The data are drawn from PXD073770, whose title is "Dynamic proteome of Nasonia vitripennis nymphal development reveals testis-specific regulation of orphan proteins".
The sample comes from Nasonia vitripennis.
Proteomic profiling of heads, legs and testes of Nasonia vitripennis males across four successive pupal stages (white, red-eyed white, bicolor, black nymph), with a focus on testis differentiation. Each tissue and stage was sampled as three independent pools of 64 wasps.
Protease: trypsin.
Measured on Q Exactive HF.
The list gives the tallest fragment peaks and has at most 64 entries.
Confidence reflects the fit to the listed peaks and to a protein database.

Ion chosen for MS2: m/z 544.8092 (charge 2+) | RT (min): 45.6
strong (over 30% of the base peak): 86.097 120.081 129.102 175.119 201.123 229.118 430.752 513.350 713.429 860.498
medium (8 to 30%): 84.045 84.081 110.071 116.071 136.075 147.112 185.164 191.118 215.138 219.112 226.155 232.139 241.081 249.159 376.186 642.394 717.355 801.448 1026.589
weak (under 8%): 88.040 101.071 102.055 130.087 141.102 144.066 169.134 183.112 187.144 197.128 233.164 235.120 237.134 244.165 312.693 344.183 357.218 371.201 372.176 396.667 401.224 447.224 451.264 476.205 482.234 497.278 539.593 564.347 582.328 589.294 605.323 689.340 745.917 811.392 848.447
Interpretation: DLFAEPIKR, probability 99%
PTMs: none | Intensity explained: 66% | Backbone bonds with an ion: 5 of 8 | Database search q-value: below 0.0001 | Protein: Phosphoglycerate kinase (A0A7M7LML8) | Residues: 373-381 | Order not fixed by the main ion series: D1-L2, P6-K8
Matched peaks: 84.045 = Imm-E-H2O; 84.081 = Imm-K-NH3; 86.097 = Imm-L/I; 88.040 = a1; 102.055 = Imm-E; 120.081 = Imm-F; 175.119 = y1; 191.118 = FA-CO internal; 201.123 = a2; 219.112 = FA internal; 229.118 = b2; 312.693 = y5-H2O²⁺; 357.218 = y6²⁺; 376.186 = b3; 430.752 = y7²⁺; 447.224 = b4; 513.350 = y4; 642.394 = y5; 713.429 = y6; 860.498 = y7